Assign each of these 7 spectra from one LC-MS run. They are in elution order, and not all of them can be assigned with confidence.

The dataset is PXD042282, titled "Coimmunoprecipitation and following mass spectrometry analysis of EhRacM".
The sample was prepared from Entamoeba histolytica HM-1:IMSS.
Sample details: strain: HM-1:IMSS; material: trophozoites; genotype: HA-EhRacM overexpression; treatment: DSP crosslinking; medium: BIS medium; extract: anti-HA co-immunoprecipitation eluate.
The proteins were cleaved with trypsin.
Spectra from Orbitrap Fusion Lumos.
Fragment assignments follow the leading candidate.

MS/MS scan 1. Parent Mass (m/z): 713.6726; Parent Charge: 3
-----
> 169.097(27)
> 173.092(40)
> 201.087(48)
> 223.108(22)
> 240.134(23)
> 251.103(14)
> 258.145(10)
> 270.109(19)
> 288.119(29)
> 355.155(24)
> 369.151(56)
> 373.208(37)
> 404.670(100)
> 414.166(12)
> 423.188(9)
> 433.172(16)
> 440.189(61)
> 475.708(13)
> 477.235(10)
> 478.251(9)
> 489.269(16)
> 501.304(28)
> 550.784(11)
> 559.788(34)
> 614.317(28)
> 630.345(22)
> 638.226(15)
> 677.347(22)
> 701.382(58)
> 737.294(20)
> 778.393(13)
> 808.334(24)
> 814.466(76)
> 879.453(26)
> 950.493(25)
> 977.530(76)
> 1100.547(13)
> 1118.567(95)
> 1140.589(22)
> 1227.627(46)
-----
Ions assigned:
- y4, 478.251
- y6 +AQ, 677.347
- y7 +T, 778.393
- y8 +T, 879.453
- y11 +PAA, 1118.567
- y11 2+, 559.788
- b6, 638.226
- b7 +V, 737.294
- b8 +A, 808.334
- y11-H2O, 1100.547
- y11-H2O 2+, 550.784
- internal AAP, 240.134
Matches:
* QM[+15.9949]GSM[+15.9949]AVAAAAPAATTAQTETK [0.90]
Chemical formula: C86H147N25O34S2
Observed mass: 2137.996 Da
Residues the ladder does not order: Q1-A6, P12-A14, A17-Q18, T19-K22

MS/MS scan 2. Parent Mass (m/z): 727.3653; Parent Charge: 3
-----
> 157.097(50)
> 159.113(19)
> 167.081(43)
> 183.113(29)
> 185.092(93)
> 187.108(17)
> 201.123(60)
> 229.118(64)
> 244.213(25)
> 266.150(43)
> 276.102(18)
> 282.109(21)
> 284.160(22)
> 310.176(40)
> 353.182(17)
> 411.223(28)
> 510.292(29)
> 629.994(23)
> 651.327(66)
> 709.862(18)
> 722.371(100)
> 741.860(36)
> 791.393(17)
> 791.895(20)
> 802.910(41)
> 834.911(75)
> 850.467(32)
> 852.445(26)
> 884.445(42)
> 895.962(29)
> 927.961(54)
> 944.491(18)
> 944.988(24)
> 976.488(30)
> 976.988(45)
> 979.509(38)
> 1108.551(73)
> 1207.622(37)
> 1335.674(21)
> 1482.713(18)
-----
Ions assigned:
- y2 +YK, 310.176
- y3 +T, 411.223
- y4 +V, 510.292
- y6 +PD, 722.371
- y7 +K, 850.467
- y8 +E, 979.509
- y9 +E, 1108.551
- y10 +V, 1207.622
- y11 +Q, 1335.674
- y12 +M[+15.9949], 1482.713
- y12 2+, 741.860
- y13 2+ +V, 791.393
- y14 2+ +S, 834.911
- y15 2+ +V, 884.445
- y16 2+ +S, 927.961
- y17 2+ +P, 976.488
- y17 3+, 651.327
- b2 +ID, 229.118
- y12-CH4SO 2+, 709.862
- y14-CH4SO 2+, 802.910
- y15-CH4SO 2+, 852.445
- y16-CH4SO 2+, 895.962
- y17-CH4SO 2+, 944.491
- a2, 201.123
- internal PS-CO, 157.097
- internal SV-CO, 159.113
- internal PS-H2O, 167.081
- internal PS, 185.092
- internal SV, 187.108
- internal PSV-H2O, 266.150
- internal M[+15.9949]Q, 276.102
- internal PSV, 284.160
- y13 2+ iso1, 791.895
- y17-CH4SO 2+ iso1, 944.988
- y17 2+ iso1, 976.988
Matches:
* IDPSVSVM[+15.9949]QVEEKPDVTYK [0.99]
Chemical formula: C95H154N22O34S
Observed mass: 2179.074 Da
Residues the ladder does not order: I1-D2, P14-D15, Y18-K19

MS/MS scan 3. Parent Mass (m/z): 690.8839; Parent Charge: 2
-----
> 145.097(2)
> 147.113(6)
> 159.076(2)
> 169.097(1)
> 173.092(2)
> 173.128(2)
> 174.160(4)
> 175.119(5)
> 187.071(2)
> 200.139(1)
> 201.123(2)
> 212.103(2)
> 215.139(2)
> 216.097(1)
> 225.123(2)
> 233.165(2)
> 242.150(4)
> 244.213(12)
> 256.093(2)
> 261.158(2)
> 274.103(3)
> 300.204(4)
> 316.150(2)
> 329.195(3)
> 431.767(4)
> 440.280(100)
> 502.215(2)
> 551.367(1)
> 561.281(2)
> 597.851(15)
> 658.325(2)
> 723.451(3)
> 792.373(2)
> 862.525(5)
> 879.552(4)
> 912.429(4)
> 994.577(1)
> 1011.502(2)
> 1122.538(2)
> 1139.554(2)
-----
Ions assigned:
- y1 +R, 175.119
- y3 +PG, 329.195
- y8, 879.552
- y8 2+, 440.280
- y9 +D, 994.577
- y11 2+ +SL, 597.851
- b2 +AD, 187.071
- b3 +S, 274.103
- b5 +LD, 502.215
- y8-NH3, 862.525
- y8-NH3 2+, 431.767
- b3-H2O, 256.093
- a2, 159.076
- internal PA, 169.097
- internal SL-CO, 173.128
- internal SL, 201.123
- internal DSL, 316.150
- internal PALLR, 551.367
Matches:
* ADSLDPALLRPGR [0.99]
Chemical formula: C59H101N19O19
From protein: 26s proteasome subunit P45 family protein, putative (EHI_177320, C4LY36)
Observed mass: 1379.753 Da
Residues the ladder does not order: A1-D2, P6-R10, P11-G12

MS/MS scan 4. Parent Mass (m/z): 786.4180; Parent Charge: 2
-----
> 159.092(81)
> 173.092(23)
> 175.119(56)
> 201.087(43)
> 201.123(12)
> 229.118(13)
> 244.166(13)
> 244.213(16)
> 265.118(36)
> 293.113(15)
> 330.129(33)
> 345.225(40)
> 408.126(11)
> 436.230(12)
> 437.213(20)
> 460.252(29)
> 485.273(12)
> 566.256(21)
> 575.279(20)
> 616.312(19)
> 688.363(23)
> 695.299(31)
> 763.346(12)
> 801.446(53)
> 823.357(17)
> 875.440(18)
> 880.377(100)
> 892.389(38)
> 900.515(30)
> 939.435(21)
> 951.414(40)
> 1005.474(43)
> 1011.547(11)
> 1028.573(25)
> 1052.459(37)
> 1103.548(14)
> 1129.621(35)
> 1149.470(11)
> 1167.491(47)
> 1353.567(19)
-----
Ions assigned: no ion series assigned
Matches: no reliable match
Observed mass: 1570.821 Da

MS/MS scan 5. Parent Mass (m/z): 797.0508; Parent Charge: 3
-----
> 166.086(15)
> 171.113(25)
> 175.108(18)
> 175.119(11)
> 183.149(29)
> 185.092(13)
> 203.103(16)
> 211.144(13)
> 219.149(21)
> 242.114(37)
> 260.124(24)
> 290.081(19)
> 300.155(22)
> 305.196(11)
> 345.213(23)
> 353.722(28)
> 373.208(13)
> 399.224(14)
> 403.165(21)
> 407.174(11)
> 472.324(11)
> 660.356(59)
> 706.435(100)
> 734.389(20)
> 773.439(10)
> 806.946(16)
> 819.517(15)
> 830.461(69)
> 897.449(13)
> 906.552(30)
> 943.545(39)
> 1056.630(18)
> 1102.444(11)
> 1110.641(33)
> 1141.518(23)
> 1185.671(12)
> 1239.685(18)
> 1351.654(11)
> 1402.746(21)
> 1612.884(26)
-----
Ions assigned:
- y6, 734.389
- y7 +Y, 897.449
- y9 +DE, 1141.518
- y11 +PI, 1351.654
- b2 +GI, 171.113
- b3 +E, 300.155
- b4 +V, 399.224
Matches:
* GIEVLYM[+15.9949]TDPIDEYAM[+15.9949]QQLK [0.90]
Chemical formula: C105H165N23O36S2
Observed mass: 2388.131 Da
Residues the ladder does not order: G1-I2, L5-D9, P10-I11, D12-E13, A15-K20
Another precursor seems to contribute: TTGIVM[+15.9949]DSGDGVSHTVPIYEGFSLPHAILR (4+, m/z 797.15): y1 175.119, b2 203.103, b3 260.124, b4 373.208, y4 472.324, y6 706.435, y7 819.517, y8 906.552, y10 1110.641, y11 1239.685, y12 1402.746, y14 1612.884

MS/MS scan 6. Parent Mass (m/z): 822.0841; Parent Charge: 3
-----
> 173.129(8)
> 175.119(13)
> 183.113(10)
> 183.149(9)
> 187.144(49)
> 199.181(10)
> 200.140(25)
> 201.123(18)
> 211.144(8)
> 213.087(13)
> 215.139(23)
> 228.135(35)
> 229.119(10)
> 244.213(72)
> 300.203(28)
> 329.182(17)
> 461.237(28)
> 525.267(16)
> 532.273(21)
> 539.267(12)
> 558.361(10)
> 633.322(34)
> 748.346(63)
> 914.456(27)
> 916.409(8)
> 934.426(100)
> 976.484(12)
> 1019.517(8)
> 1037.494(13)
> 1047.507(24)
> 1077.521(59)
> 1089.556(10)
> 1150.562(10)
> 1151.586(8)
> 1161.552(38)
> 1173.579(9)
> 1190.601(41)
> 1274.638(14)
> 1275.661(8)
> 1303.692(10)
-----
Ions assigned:
- y4, 461.237
- y5 +A, 532.273
- y6 +T, 633.322
- y7 +D, 748.346
- y8 +W, 934.426
- y9 +I, 1047.507
- y10 +N, 1161.552
- y11 +I, 1274.638
- b2 +TL, 215.139
- b3 +N, 329.182
- b8, 914.456
- b9 +Y, 1077.521
- b9 2+, 539.267
- b10 +I, 1190.601
- b11 +I, 1303.692
- y8-H2O, 916.409
- b10-NH3, 1173.579
- b20-H2O 2+, 1150.562
- a2, 187.144
- internal LN-CO, 200.140
- internal ID-CO, 201.123
- internal LN, 228.135
- internal ID, 229.119
Matches:
* TLNIDKNDYIINIWDTAGQEK [0.99]
Chemical formula: C109H170N28O37
From protein: Ras-related protein Rab-21 (EHI_129330, A0A8U0WP81)
Observed mass: 2463.230 Da
Residues the ladder does not order: T1-L2, I4-D8, G18-K21

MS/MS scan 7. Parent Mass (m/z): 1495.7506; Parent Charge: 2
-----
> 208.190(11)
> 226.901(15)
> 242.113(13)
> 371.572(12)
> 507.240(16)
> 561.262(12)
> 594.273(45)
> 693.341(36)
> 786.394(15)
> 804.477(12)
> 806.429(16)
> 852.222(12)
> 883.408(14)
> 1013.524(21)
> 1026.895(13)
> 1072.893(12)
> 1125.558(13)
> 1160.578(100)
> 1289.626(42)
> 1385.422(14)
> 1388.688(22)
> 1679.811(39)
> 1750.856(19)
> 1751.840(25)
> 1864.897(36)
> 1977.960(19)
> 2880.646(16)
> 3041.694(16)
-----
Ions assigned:
- y5, 507.240
- y6 +S, 594.273
- y7 +V, 693.341
- y8 +I, 806.429
- y11 +PQE, 1160.578
- y12 +E, 1289.626
- y13 +V, 1388.688
- y16 +GSF, 1679.811
- y17 +A, 1750.856
- y18 +N, 1864.897
- y19 +L, 1977.960
- b8, 786.394
- b10 +NL, 1013.524
- b3-H2O, 242.113
- b9-NH3, 883.408
Matches:
* ATSVLENANLLNAGSFVEPQEIVSGDSTK [0.90]
Chemical formula: C128H208N34O48
From protein: Calponin-homology (CH) domain-containing protein (EHI_154330, C4M596)
Observed mass: 2989.487 Da
Residues the ladder does not order: A1-A8, N9-L10, G14-F16, P19-E21, G25-K29